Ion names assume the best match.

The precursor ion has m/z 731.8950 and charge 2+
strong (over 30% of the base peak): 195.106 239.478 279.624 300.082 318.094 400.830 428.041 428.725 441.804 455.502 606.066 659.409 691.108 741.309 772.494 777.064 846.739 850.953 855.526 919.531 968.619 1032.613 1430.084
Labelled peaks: 659.409 is y6; 772.494 is y7; 919.531 is y8; 1032.613 is y9; 318.094 is b3; 855.526 is y8-CH4SO; 968.619 is y9-CH4SO; 300.082 is b3-H2O
Interpretation: DSDILM(ox)LATNLLK (probable)
Modified residues: oxidation on M6 | Formula: C63H111N15O22S | Error: +0.4 ppm | Matched intensity: 50% | Taxon: Saccharomyces cerevisiae | Residues whose order the peaks leave open: D1-D3, A8-K13

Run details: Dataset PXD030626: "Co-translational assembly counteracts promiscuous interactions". The biological source of the sample is Saccharomyces cerevisiae. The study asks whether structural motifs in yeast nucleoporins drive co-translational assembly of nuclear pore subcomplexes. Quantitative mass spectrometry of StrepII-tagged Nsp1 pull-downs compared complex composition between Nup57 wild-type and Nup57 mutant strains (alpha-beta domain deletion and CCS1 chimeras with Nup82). The sample: material: affinity pull-down eluate. The digestion used trypsin. Instrument: Orbitrap Fusion Lumos. Multiply charged fragments may be listed at their singly charged m/z, since the data were charge-deconvoluted.